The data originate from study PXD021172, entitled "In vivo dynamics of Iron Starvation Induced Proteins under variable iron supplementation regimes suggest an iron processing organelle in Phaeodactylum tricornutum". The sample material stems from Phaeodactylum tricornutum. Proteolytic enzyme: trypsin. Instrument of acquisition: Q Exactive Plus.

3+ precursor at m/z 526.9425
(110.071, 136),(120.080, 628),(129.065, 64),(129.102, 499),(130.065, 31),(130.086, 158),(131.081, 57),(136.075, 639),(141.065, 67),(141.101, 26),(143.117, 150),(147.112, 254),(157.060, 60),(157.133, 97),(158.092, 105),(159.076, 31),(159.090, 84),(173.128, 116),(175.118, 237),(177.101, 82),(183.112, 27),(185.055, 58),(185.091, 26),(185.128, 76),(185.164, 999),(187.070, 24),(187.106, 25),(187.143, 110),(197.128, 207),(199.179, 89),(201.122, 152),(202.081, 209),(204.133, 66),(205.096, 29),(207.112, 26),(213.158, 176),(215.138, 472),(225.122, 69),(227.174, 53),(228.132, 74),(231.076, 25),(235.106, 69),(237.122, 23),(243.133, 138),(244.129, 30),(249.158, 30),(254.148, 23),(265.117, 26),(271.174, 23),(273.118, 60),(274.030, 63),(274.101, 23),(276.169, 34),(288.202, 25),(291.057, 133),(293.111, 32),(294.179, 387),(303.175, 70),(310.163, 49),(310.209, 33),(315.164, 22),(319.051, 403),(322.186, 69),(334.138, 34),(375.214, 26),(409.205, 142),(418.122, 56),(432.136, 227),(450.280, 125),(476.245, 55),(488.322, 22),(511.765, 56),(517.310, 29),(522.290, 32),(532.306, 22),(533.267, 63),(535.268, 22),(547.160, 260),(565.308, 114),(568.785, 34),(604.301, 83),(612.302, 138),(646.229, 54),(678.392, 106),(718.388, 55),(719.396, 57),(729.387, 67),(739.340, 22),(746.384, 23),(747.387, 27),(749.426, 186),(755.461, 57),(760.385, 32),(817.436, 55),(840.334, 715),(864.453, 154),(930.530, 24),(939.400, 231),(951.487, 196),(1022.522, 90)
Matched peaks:
y_1 +R	175.118
y_2 +F	322.186
y_3 +K	450.280
y_4 +D	565.308
y_5 +L	678.392
y_6 +A	749.426
y_6^2+	375.214
y_7 +D	864.453
y_8 +S	951.487
y_8^2+	476.245
y_9 +A	1022.522
y_9^2+	511.765
y_10^2+ +N	568.785
y_11^2+ +S	612.302
b_2 +EL	243.133
y_1-17	158.092
b_2-18	225.122
a_2	215.138
int(SNA)	273.118
int(ASD)	274.101
int(ISN)	315.164
immonium F	120.080
What it could be:
1. ELISNASDALDKFR [0.99]
Modified residues: none
Matched intensity: 26%
From protein: Heat shock protein 90 (PTTT1_LOCUS36965, A0A8J9SS28)
Residues: 37-50
Observed mass: 1577.806 Da
Residues whose order the peaks leave open: E1-L2